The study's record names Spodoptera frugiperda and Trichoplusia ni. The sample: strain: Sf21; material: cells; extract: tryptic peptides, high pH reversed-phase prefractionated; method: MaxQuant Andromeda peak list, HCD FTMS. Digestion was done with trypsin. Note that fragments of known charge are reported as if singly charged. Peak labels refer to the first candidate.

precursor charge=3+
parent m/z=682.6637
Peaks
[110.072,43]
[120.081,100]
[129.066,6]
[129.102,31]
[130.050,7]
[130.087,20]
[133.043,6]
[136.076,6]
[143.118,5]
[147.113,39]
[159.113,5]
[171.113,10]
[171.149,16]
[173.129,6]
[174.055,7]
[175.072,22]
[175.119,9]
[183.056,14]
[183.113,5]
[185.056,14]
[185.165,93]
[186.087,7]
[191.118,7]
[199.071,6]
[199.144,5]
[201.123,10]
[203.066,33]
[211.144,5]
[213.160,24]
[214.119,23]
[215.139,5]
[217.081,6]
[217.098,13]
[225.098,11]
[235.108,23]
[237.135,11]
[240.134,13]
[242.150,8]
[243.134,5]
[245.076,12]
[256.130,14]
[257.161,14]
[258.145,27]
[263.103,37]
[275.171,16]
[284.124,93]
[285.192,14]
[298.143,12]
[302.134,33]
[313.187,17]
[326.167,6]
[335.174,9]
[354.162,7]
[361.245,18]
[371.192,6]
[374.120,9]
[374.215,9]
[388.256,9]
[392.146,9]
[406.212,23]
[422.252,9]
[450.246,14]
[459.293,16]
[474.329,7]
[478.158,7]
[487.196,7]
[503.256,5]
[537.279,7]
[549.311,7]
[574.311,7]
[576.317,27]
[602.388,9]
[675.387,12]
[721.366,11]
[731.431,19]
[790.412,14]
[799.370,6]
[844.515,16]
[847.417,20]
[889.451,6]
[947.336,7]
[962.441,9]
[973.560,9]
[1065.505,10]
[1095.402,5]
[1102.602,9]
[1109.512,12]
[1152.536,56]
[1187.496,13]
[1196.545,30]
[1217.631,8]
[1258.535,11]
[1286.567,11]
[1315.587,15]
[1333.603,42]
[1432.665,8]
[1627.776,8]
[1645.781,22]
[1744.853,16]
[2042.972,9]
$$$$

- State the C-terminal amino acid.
  Lysine, K.

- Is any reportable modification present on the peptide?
  Negative.

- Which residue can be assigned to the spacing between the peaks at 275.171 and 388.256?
  With a residue mass of 113.084, leucine or isoleucine (L/I) matches the gap of 113.085.

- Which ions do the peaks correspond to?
  147.11 → y1
275.17 → y2
388.26 → y3
459.29 → y4
847.42 → y8
962.44 → y9
1109.51 → y10
1196.55 → y11
1333.60 → y12
1432.67 → y13
1645.78 → y16
1744.85 → y17
203.07 → b2
302.13 → b3
129.10 → y1-H2O
130.09 → y1-NH3
257.16 → y2-H2O
258.15 → y2-NH3
1315.59 → y12-H2O
1627.78 → y16-H2O
185.06 → b2-H2O
284.12 → b3-H2O
175.07 → a2
171.15 → internal VV-CO
199.07 → internal SE-H2O
199.14 → internal VV
214.12 → internal VGG
217.08 → internal SE
217.10 → internal SF-H2O
225.10 → internal HS
235.11 → internal SF
237.14 → internal VH
242.15 → internal LQ
245.08 → internal ED
263.10 → internal FD
313.19 → internal ALQ
487.20 → internal HSFD
110.07 → imm(H)
120.08 → imm(F)

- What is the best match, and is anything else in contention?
  DSVVGGVVHSFDGSEDALQK - almost certain

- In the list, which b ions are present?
  b2 and b3.

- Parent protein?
  Deoxyribonuclease TATDN1 (SFRICE_003105, A0A2H1VER8, Spodoptera frugiperda), residues 169 to 188.